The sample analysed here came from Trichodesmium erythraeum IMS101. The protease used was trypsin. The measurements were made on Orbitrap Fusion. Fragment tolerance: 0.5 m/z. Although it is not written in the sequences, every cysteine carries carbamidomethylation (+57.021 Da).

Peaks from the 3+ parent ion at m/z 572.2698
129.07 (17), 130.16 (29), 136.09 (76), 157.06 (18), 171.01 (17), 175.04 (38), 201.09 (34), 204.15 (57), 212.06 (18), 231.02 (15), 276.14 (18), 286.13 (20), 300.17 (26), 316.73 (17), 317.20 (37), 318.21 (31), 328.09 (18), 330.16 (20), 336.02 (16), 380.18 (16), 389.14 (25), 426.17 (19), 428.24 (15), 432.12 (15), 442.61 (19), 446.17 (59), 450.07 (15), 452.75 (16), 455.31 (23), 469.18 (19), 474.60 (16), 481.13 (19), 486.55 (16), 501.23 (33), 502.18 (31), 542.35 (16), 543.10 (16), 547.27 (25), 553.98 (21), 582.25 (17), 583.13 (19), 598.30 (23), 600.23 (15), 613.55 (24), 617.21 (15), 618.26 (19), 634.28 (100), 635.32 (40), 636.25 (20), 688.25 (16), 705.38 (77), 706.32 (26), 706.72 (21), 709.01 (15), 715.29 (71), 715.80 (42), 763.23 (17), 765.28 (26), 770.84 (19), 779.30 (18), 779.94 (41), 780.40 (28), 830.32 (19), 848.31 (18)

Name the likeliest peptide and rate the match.
- TTTM[Oxidation]QGPNYASTEIGK [high]

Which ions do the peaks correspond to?
204.15	y2
317.20	y3
446.17	y4
547.27	y5
634.28	y6
705.38	y7
129.07	y1-H2O
300.17	y3-NH3
428.24	y4-H2O
286.13	b3-H2O
618.26	b6-H2O
715.29	b7-H2O
175.04	a2
276.14	a3
136.09	imm(Y)

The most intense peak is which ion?
m/z 634.28 is identified as y6, representing the last 6 residues (STEIGK), charge 1+.

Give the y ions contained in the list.
y2, y3, y4, y5, y6 and y7.